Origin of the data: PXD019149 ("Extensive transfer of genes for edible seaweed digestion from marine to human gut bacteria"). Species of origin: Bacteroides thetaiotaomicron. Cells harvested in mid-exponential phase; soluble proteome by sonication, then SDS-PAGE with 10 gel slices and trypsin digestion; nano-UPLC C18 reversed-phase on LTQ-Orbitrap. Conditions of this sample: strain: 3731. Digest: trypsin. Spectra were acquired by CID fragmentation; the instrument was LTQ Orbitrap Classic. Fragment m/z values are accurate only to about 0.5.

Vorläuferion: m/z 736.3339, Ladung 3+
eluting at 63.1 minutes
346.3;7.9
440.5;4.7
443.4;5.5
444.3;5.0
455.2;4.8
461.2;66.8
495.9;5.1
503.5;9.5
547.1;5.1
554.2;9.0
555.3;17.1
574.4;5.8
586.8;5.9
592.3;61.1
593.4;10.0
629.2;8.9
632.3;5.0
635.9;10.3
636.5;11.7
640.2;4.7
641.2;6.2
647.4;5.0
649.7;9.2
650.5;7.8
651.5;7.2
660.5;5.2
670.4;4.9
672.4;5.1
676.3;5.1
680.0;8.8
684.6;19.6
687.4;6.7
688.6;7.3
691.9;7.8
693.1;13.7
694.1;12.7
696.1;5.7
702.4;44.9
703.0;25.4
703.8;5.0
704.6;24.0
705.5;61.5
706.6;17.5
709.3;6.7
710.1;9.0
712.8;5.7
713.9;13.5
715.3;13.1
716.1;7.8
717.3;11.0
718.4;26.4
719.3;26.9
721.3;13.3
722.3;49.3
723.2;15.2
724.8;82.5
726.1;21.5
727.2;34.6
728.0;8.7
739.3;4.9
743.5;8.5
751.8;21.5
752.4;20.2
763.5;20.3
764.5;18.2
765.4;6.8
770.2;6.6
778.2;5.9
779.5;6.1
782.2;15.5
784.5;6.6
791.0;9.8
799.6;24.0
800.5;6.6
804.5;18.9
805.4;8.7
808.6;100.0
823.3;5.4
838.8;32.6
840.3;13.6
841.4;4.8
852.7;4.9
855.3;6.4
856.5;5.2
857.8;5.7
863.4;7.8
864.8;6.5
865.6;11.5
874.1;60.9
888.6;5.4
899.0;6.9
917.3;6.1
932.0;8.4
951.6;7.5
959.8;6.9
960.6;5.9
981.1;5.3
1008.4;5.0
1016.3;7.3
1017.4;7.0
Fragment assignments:
346.3,y3
461.2,y4
592.3,y5
593.4,y5 isotope
640.2,b6
684.6,y12 2+
702.4,b13 2+
705.5,y6
706.6,y6 isotope
721.3,b7-H2O
722.3,b7-NH3
723.2,b7-NH3 isotope
739.3,b7
799.6,b15-H2O 2+
804.5,y7
805.4,y7 isotope
808.6,b15 2+
840.3,b8
841.4,b8 isotope
874.1,b16 2+
Potential peptides: {"NGM(+15.99)SSFVTSNTNFVLMN(+0.98)GNR": 0.90, "NGM(+15.99)SSFVTSNTNFVLMNGN(+0.98)R": 0.05}
Modifications: oxidation on M3 and deamidation on N17
Elemental formula: C91H143N27O33S2
Monoisotopic mass: 2205.9783 Da
Precursor mass error: +0.7 ppm
Matched intensity: 41%
Cleavages seen: 8 of 19
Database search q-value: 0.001
From protein: DUF4251 domain-containing protein (BatF92_14120, A0A0P0FC02)
Protein positions: 79-98
Taxon: Bacteroides thetaiotaomicron
Neutral mass: 2205.980 Da